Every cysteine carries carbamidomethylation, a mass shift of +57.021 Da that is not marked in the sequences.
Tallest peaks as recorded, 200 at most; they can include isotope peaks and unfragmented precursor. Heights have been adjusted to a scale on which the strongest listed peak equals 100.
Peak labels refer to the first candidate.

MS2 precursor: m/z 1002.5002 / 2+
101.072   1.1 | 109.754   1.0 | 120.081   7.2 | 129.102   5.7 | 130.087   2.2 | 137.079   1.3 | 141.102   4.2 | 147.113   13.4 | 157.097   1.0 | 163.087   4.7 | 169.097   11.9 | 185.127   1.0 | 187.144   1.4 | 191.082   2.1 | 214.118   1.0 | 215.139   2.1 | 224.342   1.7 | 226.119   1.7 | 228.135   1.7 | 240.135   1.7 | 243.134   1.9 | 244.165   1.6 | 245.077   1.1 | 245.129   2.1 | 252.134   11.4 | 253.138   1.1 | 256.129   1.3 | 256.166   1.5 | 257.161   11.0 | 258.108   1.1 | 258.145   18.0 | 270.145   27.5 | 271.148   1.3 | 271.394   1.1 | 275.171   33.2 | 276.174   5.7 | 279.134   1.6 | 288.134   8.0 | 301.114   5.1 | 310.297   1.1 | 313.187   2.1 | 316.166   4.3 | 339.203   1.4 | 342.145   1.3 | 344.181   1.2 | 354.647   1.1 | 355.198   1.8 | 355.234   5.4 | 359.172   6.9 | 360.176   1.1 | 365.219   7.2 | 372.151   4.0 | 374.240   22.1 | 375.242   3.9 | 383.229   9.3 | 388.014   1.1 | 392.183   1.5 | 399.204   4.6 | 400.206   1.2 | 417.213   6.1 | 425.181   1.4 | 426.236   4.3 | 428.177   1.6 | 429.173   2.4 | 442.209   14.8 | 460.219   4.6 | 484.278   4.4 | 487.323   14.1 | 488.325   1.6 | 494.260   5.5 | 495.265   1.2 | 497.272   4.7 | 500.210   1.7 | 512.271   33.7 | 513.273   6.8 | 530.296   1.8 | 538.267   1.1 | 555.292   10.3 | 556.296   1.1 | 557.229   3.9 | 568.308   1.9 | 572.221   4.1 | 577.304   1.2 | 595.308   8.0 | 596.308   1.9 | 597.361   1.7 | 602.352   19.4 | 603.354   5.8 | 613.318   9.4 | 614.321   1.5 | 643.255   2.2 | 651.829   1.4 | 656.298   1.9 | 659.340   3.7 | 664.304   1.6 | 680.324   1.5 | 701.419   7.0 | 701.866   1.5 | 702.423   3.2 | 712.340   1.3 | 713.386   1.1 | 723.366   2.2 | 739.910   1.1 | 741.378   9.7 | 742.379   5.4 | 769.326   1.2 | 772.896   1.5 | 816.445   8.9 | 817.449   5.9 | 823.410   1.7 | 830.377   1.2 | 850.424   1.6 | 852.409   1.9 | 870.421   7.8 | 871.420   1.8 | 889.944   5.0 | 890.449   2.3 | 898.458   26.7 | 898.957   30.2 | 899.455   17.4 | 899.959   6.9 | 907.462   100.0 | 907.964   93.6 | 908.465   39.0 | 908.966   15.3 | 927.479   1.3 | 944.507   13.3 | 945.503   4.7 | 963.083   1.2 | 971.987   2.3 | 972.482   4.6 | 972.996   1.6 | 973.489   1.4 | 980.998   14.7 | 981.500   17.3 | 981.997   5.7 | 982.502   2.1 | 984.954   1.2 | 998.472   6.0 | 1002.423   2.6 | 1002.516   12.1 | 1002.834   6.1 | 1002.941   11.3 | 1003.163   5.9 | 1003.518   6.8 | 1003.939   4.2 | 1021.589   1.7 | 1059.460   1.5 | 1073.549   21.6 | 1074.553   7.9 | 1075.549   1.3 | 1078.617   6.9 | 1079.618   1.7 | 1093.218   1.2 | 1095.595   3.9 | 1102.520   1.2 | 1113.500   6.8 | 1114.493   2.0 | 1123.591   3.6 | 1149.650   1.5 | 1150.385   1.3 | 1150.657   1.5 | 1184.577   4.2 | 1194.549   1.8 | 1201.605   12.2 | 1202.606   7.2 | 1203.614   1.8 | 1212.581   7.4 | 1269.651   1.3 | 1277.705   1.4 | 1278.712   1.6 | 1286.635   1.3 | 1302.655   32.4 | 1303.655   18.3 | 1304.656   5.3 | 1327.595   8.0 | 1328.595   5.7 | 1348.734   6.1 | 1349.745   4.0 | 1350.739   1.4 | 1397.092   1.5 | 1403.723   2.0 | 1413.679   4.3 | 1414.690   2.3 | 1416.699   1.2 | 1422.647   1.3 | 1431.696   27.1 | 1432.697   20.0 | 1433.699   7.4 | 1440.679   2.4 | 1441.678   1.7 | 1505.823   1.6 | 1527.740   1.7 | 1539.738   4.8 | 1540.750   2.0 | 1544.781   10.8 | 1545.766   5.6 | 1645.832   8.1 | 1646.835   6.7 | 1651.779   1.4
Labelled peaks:
101.072,immonium Q
120.081,immonium F
129.102,y1-H2O
130.087,y1-NH3
141.102,int. PA-CO
147.113,y1
163.087,a1
169.097,int. PA
187.144,int. TL-CO
191.082,b1
215.139,int. TL
228.135,int. VQ
243.134,int. LE
252.134,int. PAT-H2O
253.138,int. PAT-H2O iso1
257.161,y2-H2O
258.108,int. QE
258.145,y2-NH3
270.145,int. PAT
271.148,int. PAT iso1
275.171,y2
276.174,y2 iso1
288.134,b2
344.181,int. TLE
359.172,b3
360.176,b3 iso1
374.240,y3
375.242,y3 iso1
383.229,int. PATL
442.209,b4-H2O
460.219,b4
487.323,y4
488.325,y4 iso1
512.271,int. PATLE
513.273,int. PATLE iso1
555.292,b5-H2O
556.296,b5-H2O iso1
602.352,y5
603.354,y5 iso1
613.318,int. PATLET
614.321,int. PATLET iso1
651.829,y11++
701.419,y6
702.423,y6 iso1
772.896,y13++
816.445,y7
817.449,y7 iso1
823.410,y14++
850.424,y15-NH3++
898.458,y16-H2O++
898.957,y16-H2O++ iso1
899.455,y16-H2O++ iso2
899.959,y16-H2O++ iso3
907.462,y16++
907.964,y16++ iso1
908.465,y16++ iso2
908.966,y16++ iso3
927.479,y8-NH3
944.507,y8
945.503,y8 iso1
1073.549,y9
1074.553,y9 iso1
1075.549,y9 iso2
1184.577,y10-NH3
1201.605,y10
1202.606,y10 iso1
1203.614,y10 iso2
1302.655,y11
1303.655,y11 iso1
1304.656,y11 iso2
1413.679,y12-H2O
1414.690,y12-H2O iso1
1431.696,y12
1432.697,y12 iso1
1433.699,y12 iso2
1527.740,y13-NH3
1544.781,y13
1645.832,y14
1646.835,y14 iso1
What it could be:
- [Carbamyl]-FPATLETQEQDVDLVQK - very strong
Molecular formula: C87H138N22O32
Mass error: +0.5 ppm
Explained intensity: 71%
Taxon: Homo sapiens
Neutral mass: 2002.986 Da
Residues the ladder does not order: none

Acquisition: The origin of the sample is Homo sapiens. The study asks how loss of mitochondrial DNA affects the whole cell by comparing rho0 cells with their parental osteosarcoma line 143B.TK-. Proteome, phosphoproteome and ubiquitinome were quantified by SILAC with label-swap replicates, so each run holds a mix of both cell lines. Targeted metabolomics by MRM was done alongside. Fragmentation type: HCD.